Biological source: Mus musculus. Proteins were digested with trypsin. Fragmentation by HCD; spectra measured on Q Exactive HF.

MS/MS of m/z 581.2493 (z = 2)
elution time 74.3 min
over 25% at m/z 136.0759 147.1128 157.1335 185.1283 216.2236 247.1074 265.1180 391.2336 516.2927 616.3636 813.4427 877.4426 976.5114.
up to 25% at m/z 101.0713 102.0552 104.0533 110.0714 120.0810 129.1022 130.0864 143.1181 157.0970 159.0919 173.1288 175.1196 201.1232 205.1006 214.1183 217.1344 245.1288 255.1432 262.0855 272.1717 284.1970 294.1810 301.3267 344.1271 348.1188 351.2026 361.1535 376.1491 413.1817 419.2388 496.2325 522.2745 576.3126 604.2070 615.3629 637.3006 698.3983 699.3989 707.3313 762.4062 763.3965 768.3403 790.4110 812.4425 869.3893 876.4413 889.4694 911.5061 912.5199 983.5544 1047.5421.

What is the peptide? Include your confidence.
* EYTMDMPFK (confidence 0.99)

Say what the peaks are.
- 102.06: a1
- 104.05: imm M
- 120.08: imm F
- 129.10: y1-H2O
- 130.09: y1-NH3
- 136.08: imm Y
- 147.11: y1
- 265.12: a2
- 294.18: y2
- 344.13: internal DMP
- 376.15: b3-H2O
- 391.23: y3
- 522.27: y4
- 637.30: y5
- 768.34: y6
- 869.39: y7

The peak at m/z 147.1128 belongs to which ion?
The peak at m/z 147.1128 comes from y1, that is, the last residue (K), charge 1+.